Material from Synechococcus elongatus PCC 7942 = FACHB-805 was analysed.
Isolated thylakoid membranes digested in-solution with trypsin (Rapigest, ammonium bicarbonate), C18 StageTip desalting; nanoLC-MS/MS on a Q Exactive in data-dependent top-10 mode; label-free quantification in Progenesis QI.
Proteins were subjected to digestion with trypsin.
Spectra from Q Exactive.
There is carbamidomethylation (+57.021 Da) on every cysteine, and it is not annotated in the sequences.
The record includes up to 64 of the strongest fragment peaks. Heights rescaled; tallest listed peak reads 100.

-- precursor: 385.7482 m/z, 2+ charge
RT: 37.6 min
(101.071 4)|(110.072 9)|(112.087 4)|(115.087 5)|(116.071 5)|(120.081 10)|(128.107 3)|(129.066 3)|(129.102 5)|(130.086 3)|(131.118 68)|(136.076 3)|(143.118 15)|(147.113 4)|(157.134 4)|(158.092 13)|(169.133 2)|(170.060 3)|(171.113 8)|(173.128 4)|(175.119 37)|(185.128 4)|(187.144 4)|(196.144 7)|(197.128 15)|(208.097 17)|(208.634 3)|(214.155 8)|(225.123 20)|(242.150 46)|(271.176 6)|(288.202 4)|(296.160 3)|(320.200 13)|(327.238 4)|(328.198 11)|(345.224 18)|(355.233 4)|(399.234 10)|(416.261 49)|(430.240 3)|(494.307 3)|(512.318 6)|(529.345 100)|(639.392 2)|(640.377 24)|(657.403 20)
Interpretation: LQLAGIR (confidence 99%)
Modified residues: none | Theoretical neutral mass: 769.4810 Da | Neutral mass: 769.482 Da | Order not shown by the fragments: none
Peak identities: imm Q = 101.07 | imm R-NH3 = 112.09 | internal AG = 129.07 | internal GI-CO = 143.12 | internal LA-CO = 157.13 | y1-NH3+ = 158.09 | internal GI = 171.11 | y1+ = 175.12 | internal LA = 185.13 | y4++ = 208.63 | a2+ = 214.16 | b2-NH3+ = 225.12 | b2+ = 242.15 | y2-NH3+ = 271.18 | y2+ = 288.20 | a3+ = 327.24 | y3-NH3+ = 328.20 | y3+ = 345.22 | b3+ = 355.23 | y4-NH3+ = 399.23 | y4+ = 416.26 | y5-NH3+ = 512.32 | y5+ = 529.35 | y6-NH3+ = 640.38 | y6+ = 657.40